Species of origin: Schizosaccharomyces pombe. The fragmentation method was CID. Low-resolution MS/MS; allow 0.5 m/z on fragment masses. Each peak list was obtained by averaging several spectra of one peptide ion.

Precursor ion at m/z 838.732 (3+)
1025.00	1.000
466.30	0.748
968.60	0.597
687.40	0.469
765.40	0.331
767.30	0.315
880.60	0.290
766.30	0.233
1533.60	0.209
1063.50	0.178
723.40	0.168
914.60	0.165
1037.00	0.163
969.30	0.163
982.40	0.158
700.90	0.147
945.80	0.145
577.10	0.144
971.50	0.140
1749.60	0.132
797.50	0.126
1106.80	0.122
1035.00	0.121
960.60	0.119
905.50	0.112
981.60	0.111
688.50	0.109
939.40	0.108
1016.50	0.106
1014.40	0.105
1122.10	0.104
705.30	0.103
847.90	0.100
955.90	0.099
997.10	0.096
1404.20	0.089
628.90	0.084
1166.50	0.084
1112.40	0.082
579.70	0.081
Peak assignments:
- 466.30: y3
- 765.40: y5
- 880.60: y6
- 981.60: y7
- 628.90: y9²⁺
- 914.60: y14²⁺
- 687.40: b6
- 1014.40: b9
- 1533.60: b13
- 767.30: b13²⁺
- 1749.60: b15
- 968.60: b16²⁺
- 1025.00: b17²⁺
- 1106.80: b18²⁺
- 905.50: y14-H2O²⁺
- 688.50: b6 iso1
Candidate: FPISEIPTEEDQFTDWLYQR
Match confidence: good, 90%
PTMs: none | Formula: C116H164N26O37 | Monoisotopic mass: 2513.1751 Da | Bonds covered: 9 of 19 | From protein: Uncharacterized acyltransferase C428.14 (SPBC428.14, O94361) | Taxon: Schizosaccharomyces pombe | Residues the ladder does not order: F1-I6, P7-E9, E10-D11, Q12-F13, Q19-R20